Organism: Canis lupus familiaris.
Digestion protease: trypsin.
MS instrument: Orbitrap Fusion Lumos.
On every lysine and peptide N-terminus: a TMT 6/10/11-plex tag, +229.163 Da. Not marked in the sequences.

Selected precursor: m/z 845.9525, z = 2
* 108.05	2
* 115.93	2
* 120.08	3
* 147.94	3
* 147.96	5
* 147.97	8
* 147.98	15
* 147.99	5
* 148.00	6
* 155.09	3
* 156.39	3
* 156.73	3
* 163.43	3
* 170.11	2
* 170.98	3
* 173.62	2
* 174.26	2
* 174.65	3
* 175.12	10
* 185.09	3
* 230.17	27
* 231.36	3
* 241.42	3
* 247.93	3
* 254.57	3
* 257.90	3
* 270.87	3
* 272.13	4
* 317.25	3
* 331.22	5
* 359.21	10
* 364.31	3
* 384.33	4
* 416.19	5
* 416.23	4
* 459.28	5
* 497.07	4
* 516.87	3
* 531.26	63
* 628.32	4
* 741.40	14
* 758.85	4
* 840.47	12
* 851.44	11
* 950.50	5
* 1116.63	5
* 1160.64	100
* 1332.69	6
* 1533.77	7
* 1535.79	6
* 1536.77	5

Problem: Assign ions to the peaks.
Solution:
175.12	y1
851.44	y8
950.50	y9
1160.64	y11
1332.69	y13
359.21	b1
416.23	b2
531.26	b3
628.32	b4
741.40	b5
840.47	b6
272.13	y2-NH3
416.19	y4-NH3
331.22	a1
120.08	Imm-F
230.17	tag ion

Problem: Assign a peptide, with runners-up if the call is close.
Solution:
  EGDPLVFATVGSNR, 99%